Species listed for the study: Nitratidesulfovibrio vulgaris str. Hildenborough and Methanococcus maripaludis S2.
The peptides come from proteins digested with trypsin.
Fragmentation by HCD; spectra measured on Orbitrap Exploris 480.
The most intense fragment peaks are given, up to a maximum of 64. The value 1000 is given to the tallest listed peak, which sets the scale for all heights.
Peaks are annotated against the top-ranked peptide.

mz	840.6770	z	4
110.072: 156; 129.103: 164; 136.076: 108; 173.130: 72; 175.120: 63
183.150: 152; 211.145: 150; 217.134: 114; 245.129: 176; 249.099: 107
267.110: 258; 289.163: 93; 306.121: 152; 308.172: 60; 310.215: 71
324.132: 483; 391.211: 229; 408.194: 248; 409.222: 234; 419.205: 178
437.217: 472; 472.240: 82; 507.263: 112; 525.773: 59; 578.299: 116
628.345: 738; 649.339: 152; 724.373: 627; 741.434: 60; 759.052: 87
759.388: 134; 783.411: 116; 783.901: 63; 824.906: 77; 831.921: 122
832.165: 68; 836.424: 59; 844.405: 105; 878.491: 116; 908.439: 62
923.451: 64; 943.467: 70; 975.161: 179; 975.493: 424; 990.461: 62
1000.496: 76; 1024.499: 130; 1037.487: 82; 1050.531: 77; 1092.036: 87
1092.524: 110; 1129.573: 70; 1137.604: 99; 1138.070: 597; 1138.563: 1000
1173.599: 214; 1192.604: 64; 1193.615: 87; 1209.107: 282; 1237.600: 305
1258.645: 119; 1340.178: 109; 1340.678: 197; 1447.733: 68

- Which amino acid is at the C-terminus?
  Arginine [R].

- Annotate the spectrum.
  immonium H (110.072), immonium Y (136.076), y1 (175.120), internal-IP-CO (183.150), internal-IP (211.145), internal-PF-CO (217.134), internal-PF (245.129), b2-H2O (249.099), b2 (267.110), y2 (289.163), b3-H2O (306.121), internal-HGI (308.172), b3 (324.132), internal-PFY (408.194), a4 (409.222), b4-H2O (419.205), b4 (437.217), b8^2+ (472.240), internal-PFYV (507.263), y9^2+ (525.773), internal-PFYVA (578.299), y5 (628.345), internal-PFYVAA (649.339), y6 (741.434), y20^3+ (759.052), y20^3+ isotope (759.388), y14^2+ (824.906), p-NH3^4+ (836.424), b7 (844.405), y7 (878.491), b8 (943.467), y26^3+ (975.161), y26^3+ isotope (975.493), y9 (1050.531), y20-NH3^2+ (1129.573), y20^2+ (1138.070), y20^2+ isotope (1138.563), y21^2+ (1173.599), y22^2+ (1209.107), y23^2+ (1258.645), y24^2+ (1340.178), y24^2+ isotope (1340.678)

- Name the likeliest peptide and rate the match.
  EHGIPFYVAAPLSTIDRETPDGDHIPIENR
Certainty: 0.99